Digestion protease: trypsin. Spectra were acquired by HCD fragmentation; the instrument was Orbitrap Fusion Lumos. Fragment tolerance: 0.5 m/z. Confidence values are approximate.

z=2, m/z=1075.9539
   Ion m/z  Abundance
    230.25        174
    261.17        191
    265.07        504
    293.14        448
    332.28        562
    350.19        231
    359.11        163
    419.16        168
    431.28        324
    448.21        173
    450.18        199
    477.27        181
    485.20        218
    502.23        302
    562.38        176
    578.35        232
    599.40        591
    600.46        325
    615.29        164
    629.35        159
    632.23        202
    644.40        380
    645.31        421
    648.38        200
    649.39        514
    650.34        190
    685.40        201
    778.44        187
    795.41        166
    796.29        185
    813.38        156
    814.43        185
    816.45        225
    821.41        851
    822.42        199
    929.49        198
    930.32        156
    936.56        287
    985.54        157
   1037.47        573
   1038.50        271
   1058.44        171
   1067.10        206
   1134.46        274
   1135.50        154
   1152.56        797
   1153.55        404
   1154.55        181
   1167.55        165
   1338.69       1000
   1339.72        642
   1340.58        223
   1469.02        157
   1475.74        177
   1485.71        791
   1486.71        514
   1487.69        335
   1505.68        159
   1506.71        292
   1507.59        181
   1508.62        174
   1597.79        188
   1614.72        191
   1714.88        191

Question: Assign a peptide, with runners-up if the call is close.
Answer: YEGSTQFWDTDGDSMVANK
Estimated probability: 99%

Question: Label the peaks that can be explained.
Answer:
mz,ion
261.17,y2
332.28,y3
431.28,y4
562.38,y5
649.39,y6
821.41,y8
936.56,y9
1037.47,y10
1152.56,y11
1338.69,y12
1485.71,y13
1714.88,y15
293.14,b2
350.19,b3
813.38,b7
1134.46,y11-H2O
985.54,y18-H2O^2+
419.16,b4-H2O
648.38,b6-H2O
795.41,b7-H2O
796.29,b7-NH3
265.07,a2
1067.10,precursor-H2O^2+
650.34,y6 M+1
822.42,y8 M+1
1038.50,y10 M+1
1153.55,y11 M+1
1339.72,y12 M+1
1486.71,y13 M+1

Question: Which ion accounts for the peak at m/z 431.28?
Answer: m/z 431.28 corresponds to y4, i.e. the last 4 residues (VANK), charge 1+.

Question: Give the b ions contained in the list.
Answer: b2, b3 and b7.

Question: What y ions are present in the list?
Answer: y2, y3, y4, y5, y6, y8, y9, y10, y11, y12, y13 and y15.